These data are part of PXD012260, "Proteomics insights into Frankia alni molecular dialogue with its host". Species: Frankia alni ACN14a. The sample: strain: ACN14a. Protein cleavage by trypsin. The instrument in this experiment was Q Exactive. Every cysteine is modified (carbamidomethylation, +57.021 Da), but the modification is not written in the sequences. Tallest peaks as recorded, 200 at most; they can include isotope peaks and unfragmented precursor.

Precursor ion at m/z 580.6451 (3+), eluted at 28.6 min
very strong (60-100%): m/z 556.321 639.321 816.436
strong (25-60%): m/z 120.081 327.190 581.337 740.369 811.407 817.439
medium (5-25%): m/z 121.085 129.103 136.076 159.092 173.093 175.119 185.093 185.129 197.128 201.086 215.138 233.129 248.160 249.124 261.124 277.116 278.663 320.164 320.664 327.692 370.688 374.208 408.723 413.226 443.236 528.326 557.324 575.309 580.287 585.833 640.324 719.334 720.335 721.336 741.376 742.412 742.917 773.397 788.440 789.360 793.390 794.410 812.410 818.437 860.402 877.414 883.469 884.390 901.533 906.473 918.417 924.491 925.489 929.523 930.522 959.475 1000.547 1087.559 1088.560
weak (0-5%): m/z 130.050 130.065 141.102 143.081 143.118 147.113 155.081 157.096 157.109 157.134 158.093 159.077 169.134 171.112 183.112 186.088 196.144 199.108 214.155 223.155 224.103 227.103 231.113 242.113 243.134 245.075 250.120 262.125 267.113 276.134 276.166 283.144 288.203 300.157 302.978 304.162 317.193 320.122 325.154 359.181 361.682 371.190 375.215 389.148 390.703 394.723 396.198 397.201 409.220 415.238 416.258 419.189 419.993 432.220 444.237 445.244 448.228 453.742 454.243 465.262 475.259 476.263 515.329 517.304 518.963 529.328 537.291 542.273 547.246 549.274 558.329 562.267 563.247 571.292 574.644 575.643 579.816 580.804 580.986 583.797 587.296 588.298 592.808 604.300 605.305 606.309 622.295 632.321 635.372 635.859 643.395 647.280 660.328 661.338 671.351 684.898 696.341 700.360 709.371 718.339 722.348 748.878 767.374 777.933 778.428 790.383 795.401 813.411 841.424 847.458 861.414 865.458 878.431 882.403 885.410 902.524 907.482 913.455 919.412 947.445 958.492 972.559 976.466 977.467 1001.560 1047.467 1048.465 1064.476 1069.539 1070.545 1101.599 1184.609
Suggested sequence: RSAGALPYLATPEHTR
Match confidence: 99%
Theoretical neutral mass: 1738.9115 Da | Mass error: +1.2 ppm | Intensity explained: 63%
Annotation:
y1 +R: 175.12
y2 +T: 276.17
y3 +H: 413.23
y4 +E: 542.27
y5 +P: 639.32
y5++: 320.16
y6 +T: 740.37
y6++: 370.69
y7 +A: 811.41
y8 +L: 924.49
y9 +Y: 1087.56
y10 +P: 1184.61
y10++: 592.81
b3++ +RSA: 158.09
b5 +GA: 443.24
b6 +L: 556.32
b6++: 278.66
b7++ +P: 327.19
b8 +Y: 816.44
b8++: 408.72
b9 +L: 929.52
b9++: 465.26
b11 +AT: 1101.60
y1-H2O: 157.11
y3-NH3: 396.20
y5-NH3: 622.30
y6-H2O++: 361.68
y7-H2O: 793.39
y7-H2O++: 397.20
y8-H2O: 906.47
y8-H2O++: 453.74
y9-H2O: 1069.54
y10-H2O++: 583.80
a6: 528.33
a8: 788.44
a9: 901.53
parent-H2O+++: 574.64
int AT-H2O: 155.08
int AL-CO: 157.13
int SA: 159.08
int TP-CO: 171.11
int AT: 173.09
int AL: 185.13
int TP: 199.11
int PE: 227.10
int PY-CO: 233.13
int PY: 261.12
int LPY: 374.21
int ALPY: 445.24
immonium Y: 136.08
int PY iso1: 262.13
y5++ iso1: 320.66
b7++ iso1: 327.69
int LPY iso1: 375.22
b8++ iso1: 409.22
b5 iso1: 444.24
y8-H2O++ iso1: 454.24
a6 iso1: 529.33
b6 iso1: 557.32
b6 iso2: 558.33
y5 iso1: 640.32
y6 iso1: 741.38
y7 iso1: 812.41
y7 iso2: 813.41
b8 iso1: 817.44
b8 iso2: 818.44
y8-H2O iso1: 907.48
y8 iso1: 925.49
b9 iso1: 930.52
y9-H2O iso1: 1070.55
y9 iso1: 1088.56
Likely co-fragmented peptide: SPVSETAWQR, charge 2, m/z 580.79; its peaks: b2 185.09, b4 371.19, y5 661.34, y6 790.38, y7 877.41